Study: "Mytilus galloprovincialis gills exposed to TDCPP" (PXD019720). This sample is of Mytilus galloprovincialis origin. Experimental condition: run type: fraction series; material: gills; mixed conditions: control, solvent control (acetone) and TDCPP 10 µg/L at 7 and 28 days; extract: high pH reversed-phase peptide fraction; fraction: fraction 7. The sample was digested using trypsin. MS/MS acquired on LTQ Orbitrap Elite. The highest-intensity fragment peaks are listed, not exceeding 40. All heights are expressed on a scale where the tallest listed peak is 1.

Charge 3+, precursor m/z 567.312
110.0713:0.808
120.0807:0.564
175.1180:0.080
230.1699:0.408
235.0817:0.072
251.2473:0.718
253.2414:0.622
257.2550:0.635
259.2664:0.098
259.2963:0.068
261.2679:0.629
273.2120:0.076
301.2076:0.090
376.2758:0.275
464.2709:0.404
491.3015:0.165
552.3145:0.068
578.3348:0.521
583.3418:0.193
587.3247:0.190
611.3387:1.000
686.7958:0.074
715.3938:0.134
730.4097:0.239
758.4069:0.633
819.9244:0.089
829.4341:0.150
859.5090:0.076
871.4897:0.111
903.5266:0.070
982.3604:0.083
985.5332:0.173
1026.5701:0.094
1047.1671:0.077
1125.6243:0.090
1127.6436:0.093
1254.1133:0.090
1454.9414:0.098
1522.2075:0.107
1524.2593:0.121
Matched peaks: y1 +K[TMT6plex] at 376.2758, y2 +D at 491.3015, y3 +S at 578.3348, y4 +H at 715.3938, y5 +N at 829.4341, b1 +[TMT6plex]-A at 301.2076, b2 +Y at 464.2709, b3 +F at 611.3387, b4 +F at 758.4069, b5 +I at 871.4897, b6 +N at 985.5332, a1 at 273.2120, a3 at 583.3418, a4 at 730.4097, immonium H at 110.0713, immonium F at 120.0807, whole tag at 230.1699
Interpretation: [TMT6plex]-AYFFINHSDK[TMT6plex]
Confidence: 99%
Elemental formula: C75[13C]8H120N16[15N]2O20
Matched intensity: 58%
Bond coverage: 9 of 9
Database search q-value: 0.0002
Organism: Mytilus galloprovincialis
Order not fixed by the main ion series: none